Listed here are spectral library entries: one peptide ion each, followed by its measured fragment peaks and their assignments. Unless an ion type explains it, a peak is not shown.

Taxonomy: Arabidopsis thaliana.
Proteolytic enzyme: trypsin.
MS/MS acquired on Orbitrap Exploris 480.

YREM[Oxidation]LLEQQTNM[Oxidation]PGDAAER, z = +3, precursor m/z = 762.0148
101.071	8	immonium Q
175.119	12	y1
358.172	16	y7^2
375.199	4	y3
431.691	5	y8^2
446.234	18	y4
561.266	4	y5
604.294	4	b9^2
618.285	11	y6
654.815	5	b10^2
681.339	6	a5
703.329	5	b11-NH3^2
709.335	16	b5
715.337	100	y7
740.683	32	precursor-CH4SO^3
758.418	4	b6-CH4SO
776.349	7	b12-H2O^2
798.375	6	y8-CH4SO
822.418	25	b6
862.374	13	y8
887.462	7	b7-CH4SO
912.418	9	y9-CH4SO
951.460	25	b7
976.416	14	y9
1013.466	7	y10-CH4SO
1205.519	4	y11
1207.576	8	b9
1308.616	4	b10
1422.665	4	b11
Conf.: secure, 99%